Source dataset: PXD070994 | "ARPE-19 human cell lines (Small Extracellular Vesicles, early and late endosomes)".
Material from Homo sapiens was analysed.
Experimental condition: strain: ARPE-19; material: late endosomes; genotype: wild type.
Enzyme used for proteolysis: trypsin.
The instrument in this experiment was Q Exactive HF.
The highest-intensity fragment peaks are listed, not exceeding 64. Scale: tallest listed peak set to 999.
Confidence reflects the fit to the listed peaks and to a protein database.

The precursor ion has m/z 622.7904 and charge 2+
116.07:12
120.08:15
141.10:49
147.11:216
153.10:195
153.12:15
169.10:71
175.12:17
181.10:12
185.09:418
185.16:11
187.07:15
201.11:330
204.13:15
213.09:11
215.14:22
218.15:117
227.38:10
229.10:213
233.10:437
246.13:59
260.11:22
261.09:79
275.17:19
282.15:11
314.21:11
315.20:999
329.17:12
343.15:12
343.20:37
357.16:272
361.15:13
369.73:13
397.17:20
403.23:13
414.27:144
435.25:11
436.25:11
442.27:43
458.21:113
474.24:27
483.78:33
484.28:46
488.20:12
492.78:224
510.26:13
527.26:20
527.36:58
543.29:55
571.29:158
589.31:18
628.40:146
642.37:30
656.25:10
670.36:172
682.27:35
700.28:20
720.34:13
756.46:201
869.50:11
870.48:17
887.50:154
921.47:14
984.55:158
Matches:
1) [Gln->pyro-Glu]-QVADQMWQAGK: strong
Mods: cyclisation to pyroglutamate on the N-terminus
Calculated mass: 1243.5656 Da
Error: +0.6 ppm
Bonds covered: 8 of 10
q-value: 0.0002
Source protein: Protein YIPF3 (YIPF3, Q9GZM5)
Protein positions: 92-102
Taxon: Homo sapiens
Peak identities:
* 147.11 = y(1)
* 397.17 = b(4)
* 275.17 = y(3)
* 589.31 = y(5)
* 204.13 = y(2)
* 720.34 = y(6)
* 403.23 = y(4)
* 282.15 = b(3)
Likely interfering peptide: EMPMQTLVPAK/2 at m/z 622.82, with y(2) 218.15, b(2) 261.09, y(3) 315.20, y(4) 414.27, y(5) 527.36, y(6) 628.40, y(7) 756.46, y(8) 887.50, y(9) 984.55